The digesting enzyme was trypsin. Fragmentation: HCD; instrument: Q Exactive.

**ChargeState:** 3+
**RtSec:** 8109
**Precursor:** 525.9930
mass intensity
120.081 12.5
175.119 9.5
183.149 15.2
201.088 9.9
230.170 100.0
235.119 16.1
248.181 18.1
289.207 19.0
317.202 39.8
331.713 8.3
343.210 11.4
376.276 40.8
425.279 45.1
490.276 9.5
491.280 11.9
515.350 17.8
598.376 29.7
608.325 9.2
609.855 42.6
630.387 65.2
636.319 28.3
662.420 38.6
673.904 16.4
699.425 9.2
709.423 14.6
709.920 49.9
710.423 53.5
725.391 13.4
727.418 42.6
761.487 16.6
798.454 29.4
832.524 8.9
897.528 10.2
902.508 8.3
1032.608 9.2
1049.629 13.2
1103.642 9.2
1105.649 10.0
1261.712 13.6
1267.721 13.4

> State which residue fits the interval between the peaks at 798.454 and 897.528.
The residue mass of valine (V) is 99.068, which matches the gap of 99.074.

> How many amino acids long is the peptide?
10 residues in total.

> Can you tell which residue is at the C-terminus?
Lysine (K).

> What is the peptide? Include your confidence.
(tmt)-SPIAEAVFRK(tmt)
Reliability: confident
Other possibilities: nothing close

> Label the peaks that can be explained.
  120.08 immonium F
  201.09 int(AE)
  230.17 tag ion
  289.21 a1
  317.20 b1
  331.71 y3-NH3^2
  376.28 y1
  425.28 y5^2
  515.35 y2-NH3
  598.38 b4
  630.39 y9^2
  662.42 y3-NH3
  699.43 a5
  727.42 b5
  761.49 y4-NH3
  798.45 b6
  832.52 y5-NH3
  897.53 b7
  1032.61 y7-NH3
  1049.63 y7

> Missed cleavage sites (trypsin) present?
Yes: after R9 (1 in all).

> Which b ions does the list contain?
b1, b4, b5, b6 and b7.